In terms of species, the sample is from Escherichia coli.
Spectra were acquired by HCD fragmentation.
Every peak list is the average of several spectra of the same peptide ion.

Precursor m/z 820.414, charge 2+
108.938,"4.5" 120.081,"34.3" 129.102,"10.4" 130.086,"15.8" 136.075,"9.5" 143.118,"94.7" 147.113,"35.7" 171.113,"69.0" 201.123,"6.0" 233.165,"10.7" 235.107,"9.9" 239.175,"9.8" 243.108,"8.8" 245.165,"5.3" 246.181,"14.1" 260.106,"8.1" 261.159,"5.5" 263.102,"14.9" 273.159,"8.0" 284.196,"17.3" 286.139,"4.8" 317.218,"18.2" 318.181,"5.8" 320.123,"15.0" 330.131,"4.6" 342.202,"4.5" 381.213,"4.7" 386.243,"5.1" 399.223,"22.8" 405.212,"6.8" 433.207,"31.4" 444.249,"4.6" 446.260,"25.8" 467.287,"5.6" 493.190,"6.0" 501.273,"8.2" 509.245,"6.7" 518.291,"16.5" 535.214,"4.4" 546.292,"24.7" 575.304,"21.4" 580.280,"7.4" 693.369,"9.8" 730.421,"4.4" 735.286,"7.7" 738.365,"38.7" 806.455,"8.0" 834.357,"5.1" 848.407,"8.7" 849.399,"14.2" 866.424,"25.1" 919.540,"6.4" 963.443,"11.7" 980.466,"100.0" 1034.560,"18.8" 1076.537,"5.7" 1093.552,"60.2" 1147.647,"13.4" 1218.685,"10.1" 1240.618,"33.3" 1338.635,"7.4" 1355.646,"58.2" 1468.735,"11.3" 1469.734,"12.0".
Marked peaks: 147.11 [y1]; 246.18 [y2]; 317.22 [y3]; 446.26 [y4]; 575.30 [y5]; 738.37 [y6]; 866.42 [y7]; 171.11 [b2]; 284.20 [b3]; 399.22 [b4]; 546.29 [b5]; 129.10 [y1-18]; 130.09 [y1-17]; 848.41 [y7-18]; 849.40 [y7-17]; 963.44 [y8-18]; 381.21 [b4-18]; 143.12 [a2]; 518.29 [a5]; 233.17 [internal FL-28]; 235.11 [internal DF-28]; 261.16 [internal FL]; 263.10 [internal DF]; 330.13 [internal EEA]; 342.20 [internal IID]; 493.19 [internal YEEA]; 120.08 [immonium F]; 136.08 [immonium Y]
Proposed peptide: GIIDFLN[Deamidated]QYEEAVK (high)
PTMs: deamidation on N7
Formula: C75H114N16O25
Theoretical neutral mass: 1638.8141 Da
Intensity explained: 53%
Protein match: Periplasmic beta-glucosidase (bglX, P33363)
Taxon: Escherichia coli